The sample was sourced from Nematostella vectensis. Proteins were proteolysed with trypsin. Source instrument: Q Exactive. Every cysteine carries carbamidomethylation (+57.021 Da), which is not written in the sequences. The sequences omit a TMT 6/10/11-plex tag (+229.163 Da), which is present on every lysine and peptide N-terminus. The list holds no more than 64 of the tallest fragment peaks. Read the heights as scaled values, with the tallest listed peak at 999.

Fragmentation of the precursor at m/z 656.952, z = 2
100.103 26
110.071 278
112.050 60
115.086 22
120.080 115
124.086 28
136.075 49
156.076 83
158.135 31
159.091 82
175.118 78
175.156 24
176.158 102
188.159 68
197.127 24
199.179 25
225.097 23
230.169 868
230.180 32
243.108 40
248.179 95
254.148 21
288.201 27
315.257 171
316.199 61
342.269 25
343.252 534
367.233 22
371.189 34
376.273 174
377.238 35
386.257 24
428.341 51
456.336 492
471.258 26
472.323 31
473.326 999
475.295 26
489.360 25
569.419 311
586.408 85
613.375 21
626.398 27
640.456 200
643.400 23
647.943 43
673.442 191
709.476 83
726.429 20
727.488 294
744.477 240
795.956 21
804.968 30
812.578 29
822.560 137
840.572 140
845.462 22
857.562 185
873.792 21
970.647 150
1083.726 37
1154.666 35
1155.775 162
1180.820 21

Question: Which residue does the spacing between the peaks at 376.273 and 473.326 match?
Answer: With a residue mass of 97.053, proline (P) matches the gap of 97.053.

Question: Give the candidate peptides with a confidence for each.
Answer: LLIASLPK
Probability: 0.99

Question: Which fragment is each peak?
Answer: 473.326 = y2; 230.169 = cleaved tag; 343.252 = b1; 456.336 = b2; 569.419 = b3; 727.488 = b5; 744.477 = y5; 640.456 = b4; 673.442 = y4; 857.562 = y6; 376.273 = y1; 315.257 = a1; 970.647 = y7; 840.572 = b6; 822.560 = b6-H2O; 586.408 = y3; 709.476 = b5-H2O; 428.341 = a2; 647.943 = precursor-H2O 2+; 812.578 = a6

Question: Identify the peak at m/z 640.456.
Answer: The signal at m/z 640.456 is annotated b4: the first 4 residues (LLIA), charge 1+.